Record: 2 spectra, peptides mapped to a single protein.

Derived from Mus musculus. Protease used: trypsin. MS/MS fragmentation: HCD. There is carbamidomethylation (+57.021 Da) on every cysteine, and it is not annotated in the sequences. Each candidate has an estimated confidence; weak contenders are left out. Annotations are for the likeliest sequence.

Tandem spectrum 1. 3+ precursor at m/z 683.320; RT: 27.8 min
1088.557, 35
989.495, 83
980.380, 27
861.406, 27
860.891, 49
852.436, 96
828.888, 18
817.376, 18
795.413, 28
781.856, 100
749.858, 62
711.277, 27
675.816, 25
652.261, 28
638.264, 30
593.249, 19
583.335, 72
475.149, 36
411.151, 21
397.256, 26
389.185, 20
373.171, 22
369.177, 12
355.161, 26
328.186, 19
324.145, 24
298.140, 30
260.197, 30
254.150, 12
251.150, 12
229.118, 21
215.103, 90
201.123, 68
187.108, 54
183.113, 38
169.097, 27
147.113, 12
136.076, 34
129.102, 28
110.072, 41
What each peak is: 781.856: y13^2; 852.436: y7; 215.103: b2; 989.495: y8; 583.335: y4; 201.123: internal-IS; 749.858: y13-CH4SO^2; 187.108: a2; 860.891: y15^2; 110.072: immonium H; 183.113: internal-IS-H2O; 475.149: internal-PDM(+15.99)D; 1088.557: y9; 260.197: y2; 129.102: y1-H2O; 795.413: y6; 711.277: internal-PDM(+15.99)DVH; 169.097: internal-AP; 397.256: y3; 324.145: internal-WH; 229.118: internal-DI; 328.186: b3; 817.376: y14^2; 828.888: y15-CH4SO^2; 251.150: internal-HL; 147.113: y1
Hits:
#1 VDISAPDM(+15.99)DVHGPDWHLK [near certain, 99%]

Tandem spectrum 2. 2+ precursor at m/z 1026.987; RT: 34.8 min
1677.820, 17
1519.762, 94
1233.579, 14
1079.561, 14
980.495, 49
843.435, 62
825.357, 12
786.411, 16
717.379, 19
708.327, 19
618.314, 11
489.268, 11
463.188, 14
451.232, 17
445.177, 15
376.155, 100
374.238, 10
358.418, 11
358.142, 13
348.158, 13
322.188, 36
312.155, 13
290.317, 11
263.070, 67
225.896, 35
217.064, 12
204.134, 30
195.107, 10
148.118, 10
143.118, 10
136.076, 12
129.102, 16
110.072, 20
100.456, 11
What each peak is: 376.155: b3; 1519.762: y13; 263.070: b2; 843.435: y7; 980.495: y8; 110.072: immonium H; 1677.820: y15; 129.102: y1-H2O; 786.411: y6; 445.177: b4-H2O; 463.188: b4; 1079.561: y9; 312.155: b3-CH4SO; 358.142: b3-H2O; 348.158: a3; 374.238: y3
Hits:
#1 M(+15.99)DISAPDVEVHGPEWNLK [near certain, 99%]

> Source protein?
AHNAK nucleoprotein (Ahnak, E9Q616).